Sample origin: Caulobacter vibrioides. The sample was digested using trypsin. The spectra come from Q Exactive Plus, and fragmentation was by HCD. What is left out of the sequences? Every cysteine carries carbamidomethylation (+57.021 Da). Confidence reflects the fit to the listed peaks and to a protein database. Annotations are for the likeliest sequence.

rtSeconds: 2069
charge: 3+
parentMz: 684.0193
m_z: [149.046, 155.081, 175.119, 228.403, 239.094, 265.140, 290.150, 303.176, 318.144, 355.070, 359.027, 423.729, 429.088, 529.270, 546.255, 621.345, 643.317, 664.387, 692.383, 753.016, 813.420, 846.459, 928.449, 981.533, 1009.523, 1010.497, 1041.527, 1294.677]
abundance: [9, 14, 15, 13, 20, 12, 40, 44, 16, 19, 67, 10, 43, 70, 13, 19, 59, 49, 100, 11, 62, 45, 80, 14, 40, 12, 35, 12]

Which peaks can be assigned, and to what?
155.081 -> int PG, 175.119 -> y1, 265.140 -> y4++, 303.176 -> y2, 318.144 -> int PGY, 423.729 -> b10++, 529.270 -> y4, 546.255 -> int PGYLD, 621.345 -> b7, 643.317 -> y5, 664.387 -> a8, 692.383 -> b8, 813.420 -> y7, 846.459 -> b10, 928.449 -> y8, 1009.523 -> b11, 1041.527 -> y9

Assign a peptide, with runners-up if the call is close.
- ARPPAGAAPGYLDGLNPEQR 0.99

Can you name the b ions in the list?
b7, b8, b10 and b11.

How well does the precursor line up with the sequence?
By calculation the m/z is 684.0203, which means an error of -1.5 ppm.

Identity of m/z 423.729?
The ion b10++ gives the peak at m/z 423.729; it corresponds to the first 10 residues (ARPPAGAAPG), charge 2+.